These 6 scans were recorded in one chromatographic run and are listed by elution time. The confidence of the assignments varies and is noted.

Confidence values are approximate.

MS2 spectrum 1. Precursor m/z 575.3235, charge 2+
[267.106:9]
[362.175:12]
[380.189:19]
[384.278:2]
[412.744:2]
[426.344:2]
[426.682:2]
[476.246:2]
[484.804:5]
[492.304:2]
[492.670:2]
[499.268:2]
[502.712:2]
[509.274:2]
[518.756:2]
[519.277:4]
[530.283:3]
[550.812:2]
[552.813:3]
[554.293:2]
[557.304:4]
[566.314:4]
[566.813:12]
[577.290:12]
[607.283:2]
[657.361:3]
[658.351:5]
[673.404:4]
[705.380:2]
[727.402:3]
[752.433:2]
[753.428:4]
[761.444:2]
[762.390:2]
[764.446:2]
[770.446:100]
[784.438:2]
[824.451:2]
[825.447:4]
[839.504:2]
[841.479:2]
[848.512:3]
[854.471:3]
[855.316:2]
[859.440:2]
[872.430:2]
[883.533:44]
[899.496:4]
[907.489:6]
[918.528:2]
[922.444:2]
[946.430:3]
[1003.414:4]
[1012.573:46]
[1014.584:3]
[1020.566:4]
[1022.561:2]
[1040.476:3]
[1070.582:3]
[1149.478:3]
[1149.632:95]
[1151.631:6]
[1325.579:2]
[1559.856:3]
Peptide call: unknown
Precursor neutral mass: 1148.632 Da

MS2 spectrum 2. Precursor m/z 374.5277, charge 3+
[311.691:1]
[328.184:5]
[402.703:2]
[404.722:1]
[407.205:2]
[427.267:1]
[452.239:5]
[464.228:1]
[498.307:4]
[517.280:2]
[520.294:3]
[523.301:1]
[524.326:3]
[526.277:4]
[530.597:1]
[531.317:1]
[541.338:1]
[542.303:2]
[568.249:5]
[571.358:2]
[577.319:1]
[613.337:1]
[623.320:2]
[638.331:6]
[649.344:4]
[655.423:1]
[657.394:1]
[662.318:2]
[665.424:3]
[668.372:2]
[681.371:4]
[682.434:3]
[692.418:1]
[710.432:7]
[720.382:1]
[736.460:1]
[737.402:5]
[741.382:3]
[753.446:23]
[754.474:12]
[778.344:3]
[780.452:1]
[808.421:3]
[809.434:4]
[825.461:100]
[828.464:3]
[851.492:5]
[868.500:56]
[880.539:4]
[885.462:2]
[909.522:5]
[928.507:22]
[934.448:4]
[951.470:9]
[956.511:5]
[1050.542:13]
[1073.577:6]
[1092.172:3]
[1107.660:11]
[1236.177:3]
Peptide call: AVRQVRDMF, favoured, 75%
Precursor neutral mass: 1120.561 Da
Ion assignments: 825.461 (b7), 928.507 (a8), 1050.542 (y8), 951.470 (y7), 710.432 (b6), 956.511 (b8), 568.249 (y4), 934.448 (y7-NH3), 682.434 (a6), 778.344 (y6-NH3), 404.722 (b7-NH3++), 692.418 (b6-H2O)

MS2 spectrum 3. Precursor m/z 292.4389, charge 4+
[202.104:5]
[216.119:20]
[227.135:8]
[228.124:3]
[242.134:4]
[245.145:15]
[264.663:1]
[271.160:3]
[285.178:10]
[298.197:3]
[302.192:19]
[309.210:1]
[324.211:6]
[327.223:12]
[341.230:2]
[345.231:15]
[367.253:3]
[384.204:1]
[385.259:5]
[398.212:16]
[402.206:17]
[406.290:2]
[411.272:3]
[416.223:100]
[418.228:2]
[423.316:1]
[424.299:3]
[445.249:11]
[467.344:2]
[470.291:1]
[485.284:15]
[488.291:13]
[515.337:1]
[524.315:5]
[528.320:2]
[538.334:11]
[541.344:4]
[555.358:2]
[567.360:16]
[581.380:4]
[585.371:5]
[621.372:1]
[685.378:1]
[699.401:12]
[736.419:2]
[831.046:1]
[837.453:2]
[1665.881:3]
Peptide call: not identified
Precursor neutral mass: 1165.726 Da

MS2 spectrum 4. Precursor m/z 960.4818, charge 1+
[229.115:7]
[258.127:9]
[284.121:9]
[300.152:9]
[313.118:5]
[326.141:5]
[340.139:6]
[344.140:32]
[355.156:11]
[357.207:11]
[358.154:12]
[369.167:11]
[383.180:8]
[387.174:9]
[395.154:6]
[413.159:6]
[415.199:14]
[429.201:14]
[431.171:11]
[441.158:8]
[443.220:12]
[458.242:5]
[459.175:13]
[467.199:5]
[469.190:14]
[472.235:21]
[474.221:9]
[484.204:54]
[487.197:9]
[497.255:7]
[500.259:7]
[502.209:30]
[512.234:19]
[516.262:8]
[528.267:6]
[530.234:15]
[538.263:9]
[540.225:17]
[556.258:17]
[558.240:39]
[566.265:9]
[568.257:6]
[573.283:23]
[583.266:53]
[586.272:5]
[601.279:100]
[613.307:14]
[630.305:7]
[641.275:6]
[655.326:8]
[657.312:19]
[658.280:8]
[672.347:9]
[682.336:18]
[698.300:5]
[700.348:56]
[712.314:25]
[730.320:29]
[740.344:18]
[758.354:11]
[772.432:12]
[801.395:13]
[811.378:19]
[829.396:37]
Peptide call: VEDVSAVEI, probable, 95%
Backbone bonds with an ion: 7 of 8
Precursor neutral mass: 959.475 Da
Ion assignments: 601.279 (b6), 700.348 (b7), 583.266 (b6-H2O), 829.396 (b8), 344.140 (b3), 573.283 (a6), 811.378 (b8-H2O), 512.234 (b5-H2O), 682.336 (b7-H2O), 530.234 (b5), 801.395 (a8), 443.220 (b4), 431.171 (int EDVS), 357.207 (int VSAV), 672.347 (a7), 300.152 (int AVE), 500.259 (y5-H2O), 229.115 (b2)

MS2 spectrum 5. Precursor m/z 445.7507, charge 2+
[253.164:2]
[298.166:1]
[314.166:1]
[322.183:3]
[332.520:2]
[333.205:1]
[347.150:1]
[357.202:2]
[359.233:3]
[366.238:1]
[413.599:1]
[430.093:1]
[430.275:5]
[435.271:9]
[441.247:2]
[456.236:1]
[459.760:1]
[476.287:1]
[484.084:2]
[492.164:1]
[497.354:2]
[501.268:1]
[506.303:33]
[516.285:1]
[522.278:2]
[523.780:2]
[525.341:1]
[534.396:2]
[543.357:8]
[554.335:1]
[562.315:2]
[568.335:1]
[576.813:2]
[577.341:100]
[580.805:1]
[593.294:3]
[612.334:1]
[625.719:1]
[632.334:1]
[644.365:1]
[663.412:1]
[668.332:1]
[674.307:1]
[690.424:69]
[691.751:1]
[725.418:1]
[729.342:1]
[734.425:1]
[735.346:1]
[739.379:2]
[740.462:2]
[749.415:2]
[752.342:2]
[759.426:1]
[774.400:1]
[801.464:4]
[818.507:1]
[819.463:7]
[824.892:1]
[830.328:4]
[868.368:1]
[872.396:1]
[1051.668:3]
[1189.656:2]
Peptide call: AEIAALRF, probable, 90%
Backbone bonds with an ion: 7 of 7
Precursor neutral mass: 889.487 Da
Ion assignments: 577.341 (y5), 690.424 (y6), 506.303 (y4), 435.271 (y3), 819.463 (y7), 801.464 (y7-H2O), 322.183 (y2), 456.236 (b5), 314.166 (b3), 725.418 (b7)

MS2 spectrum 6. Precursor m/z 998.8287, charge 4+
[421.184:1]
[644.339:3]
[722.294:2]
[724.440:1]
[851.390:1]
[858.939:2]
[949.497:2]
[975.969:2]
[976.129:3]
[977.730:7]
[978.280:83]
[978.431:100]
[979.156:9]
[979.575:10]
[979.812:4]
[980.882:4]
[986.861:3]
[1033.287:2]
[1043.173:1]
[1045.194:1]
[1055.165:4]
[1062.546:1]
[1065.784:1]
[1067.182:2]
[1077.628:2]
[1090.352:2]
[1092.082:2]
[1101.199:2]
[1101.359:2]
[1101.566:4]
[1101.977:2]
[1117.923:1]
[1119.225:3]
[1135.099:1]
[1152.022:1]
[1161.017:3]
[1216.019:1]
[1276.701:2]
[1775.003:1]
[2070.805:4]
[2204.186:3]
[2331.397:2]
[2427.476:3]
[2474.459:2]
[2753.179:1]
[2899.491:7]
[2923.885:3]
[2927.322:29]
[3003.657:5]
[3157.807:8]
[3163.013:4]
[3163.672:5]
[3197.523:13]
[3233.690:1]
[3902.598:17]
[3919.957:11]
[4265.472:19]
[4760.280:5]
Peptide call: unidentified
Precursor neutral mass: 3991.286 Da

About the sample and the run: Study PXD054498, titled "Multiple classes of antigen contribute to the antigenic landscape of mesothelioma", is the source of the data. The sample material stems from Homo sapiens. The study maps the HLA class I immunopeptidome of mesothelioma to find candidate vaccine antigens such as cancer-testis antigens, endogenous retrovirus peptides and modified peptides. This deposit holds four pleural effusion cell samples, one per patient with epithelioid mesothelioma, each analysed once; there is no control group. The peptides were measured without protease digestion. What were the spectra measured on? Bruker Daltonics timsTOF series.